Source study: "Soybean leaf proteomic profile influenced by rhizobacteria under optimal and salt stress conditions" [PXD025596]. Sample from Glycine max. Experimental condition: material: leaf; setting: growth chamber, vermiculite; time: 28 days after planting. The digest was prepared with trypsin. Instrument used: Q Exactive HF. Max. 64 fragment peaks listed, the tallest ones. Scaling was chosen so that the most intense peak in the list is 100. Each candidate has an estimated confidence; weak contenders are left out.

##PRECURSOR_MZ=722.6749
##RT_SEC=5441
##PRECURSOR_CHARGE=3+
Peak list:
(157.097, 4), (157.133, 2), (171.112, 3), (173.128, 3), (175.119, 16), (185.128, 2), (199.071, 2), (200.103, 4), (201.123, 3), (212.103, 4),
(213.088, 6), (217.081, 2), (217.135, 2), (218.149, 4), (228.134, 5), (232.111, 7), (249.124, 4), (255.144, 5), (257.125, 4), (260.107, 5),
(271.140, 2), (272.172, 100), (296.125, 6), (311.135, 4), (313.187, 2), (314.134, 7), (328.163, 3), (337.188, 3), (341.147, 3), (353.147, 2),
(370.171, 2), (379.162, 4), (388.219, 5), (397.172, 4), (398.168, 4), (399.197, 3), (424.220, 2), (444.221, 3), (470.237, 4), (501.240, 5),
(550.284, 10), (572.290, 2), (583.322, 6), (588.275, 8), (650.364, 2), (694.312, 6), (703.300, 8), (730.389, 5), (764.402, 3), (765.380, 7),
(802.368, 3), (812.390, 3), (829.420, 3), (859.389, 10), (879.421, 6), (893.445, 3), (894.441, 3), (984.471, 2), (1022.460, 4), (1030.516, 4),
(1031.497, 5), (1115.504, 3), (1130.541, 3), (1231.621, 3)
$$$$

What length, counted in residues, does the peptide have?
21 residues in total.

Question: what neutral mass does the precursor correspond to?
With 1.00728 as the proton mass, (m/z − 1.00728) × 3 = 2165.003 Da.

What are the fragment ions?
175.119	y1
272.172	y2
444.221	y4
501.240	y5
588.275	y6
703.300	y7
802.368	y8
859.389	y9
1022.460	y10
271.140	b3
399.197	b4
470.237	b5
583.322	b6
730.389	b7
255.144	y2-NH3
370.171	y3-NH3
157.097	int(GV)
157.133	int(AL-CO)
185.128	int(AL)
199.071	int(DT-H2O)
200.103	int(AQ)
213.088	int(PD)
217.081	int(DT)
257.125	int(QQ)
296.125	int(PDT-H2O)
313.187	int(QAL)
314.134	int(PDT)
328.163	int(AQQ)

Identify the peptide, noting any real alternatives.
AAQQALFPDTTYGVDSGGDPR
Posterior probability: 0.99